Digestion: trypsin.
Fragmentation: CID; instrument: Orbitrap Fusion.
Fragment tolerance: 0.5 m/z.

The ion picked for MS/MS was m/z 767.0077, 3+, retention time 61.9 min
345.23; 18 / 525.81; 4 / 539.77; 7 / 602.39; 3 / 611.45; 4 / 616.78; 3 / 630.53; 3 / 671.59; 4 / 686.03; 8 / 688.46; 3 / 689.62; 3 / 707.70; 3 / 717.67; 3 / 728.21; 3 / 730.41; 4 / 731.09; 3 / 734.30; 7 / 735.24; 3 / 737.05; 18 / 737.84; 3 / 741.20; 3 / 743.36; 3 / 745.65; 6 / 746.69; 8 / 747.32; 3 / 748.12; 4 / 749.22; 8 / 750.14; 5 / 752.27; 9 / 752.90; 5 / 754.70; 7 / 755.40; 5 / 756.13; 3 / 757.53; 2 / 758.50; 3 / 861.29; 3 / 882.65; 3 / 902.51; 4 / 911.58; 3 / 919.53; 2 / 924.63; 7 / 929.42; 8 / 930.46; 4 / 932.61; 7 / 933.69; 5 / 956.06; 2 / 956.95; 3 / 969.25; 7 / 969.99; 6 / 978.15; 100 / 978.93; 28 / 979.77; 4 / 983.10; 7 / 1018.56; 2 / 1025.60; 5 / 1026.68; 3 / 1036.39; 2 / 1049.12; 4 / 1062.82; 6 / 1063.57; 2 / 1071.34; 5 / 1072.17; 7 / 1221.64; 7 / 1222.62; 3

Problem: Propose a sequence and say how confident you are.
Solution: [TMT6plex]-DPC[Carbamidomethyl]C[Carbamidomethyl]C[Carbamidomethyl]RPVTC[Carbamidomethyl]QTTVC[Carbamidomethyl]R
ID confidence: almost certain
Also possible: -

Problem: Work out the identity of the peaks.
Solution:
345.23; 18 [b1] / 525.81; 4 [none] / 539.77; 7 [none] / 602.39; 3 [none] / 611.45; 4 [y10 2+] / 616.78; 3 [none] / 630.53; 3 [none] / 671.59; 4 [none] / 686.03; 8 [none] / 688.46; 3 [none] / 689.62; 3 [none] / 707.70; 3 [none] / 717.67; 3 [none] / 728.21; 3 [none] / 730.41; 4 [none] / 731.09; 3 [none] / 734.30; 7 [none] / 735.24; 3 [none] / 737.05; 18 [none] / 737.84; 3 [none] / 741.20; 3 [none] / 743.36; 3 [none] / 745.65; 6 [none] / 746.69; 8 [none] / 747.32; 3 [none] / 748.12; 4 [none] / 749.22; 8 [none] / 750.14; 5 [none] / 752.27; 9 [none] / 752.90; 5 [none] / 754.70; 7 [none] / 755.40; 5 [none] / 756.13; 3 [none] / 757.53; 2 [none] / 758.50; 3 [none] / 861.29; 3 [none] / 882.65; 3 [none] / 902.51; 4 [none] / 911.58; 3 [none] / 919.53; 2 [none] / 924.63; 7 [none] / 929.42; 8 [y14 2+] / 930.46; 4 [none] / 932.61; 7 [none] / 933.69; 5 [none] / 956.06; 2 [none] / 956.95; 3 [none] / 969.25; 7 [none] / 969.99; 6 [none] / 978.15; 100 [y15 2+] / 978.93; 28 [none] / 979.77; 4 [none] / 983.10; 7 [none] / 1018.56; 2 [none] / 1025.60; 5 [y8] / 1026.68; 3 [y8 isotope] / 1036.39; 2 [none] / 1049.12; 4 [none] / 1062.82; 6 [none] / 1063.57; 2 [none] / 1071.34; 5 [none] / 1072.17; 7 [none] / 1221.64; 7 [y10] / 1222.62; 3 [y10 isotope]

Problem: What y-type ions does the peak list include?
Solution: y8, y10, y14 and y15.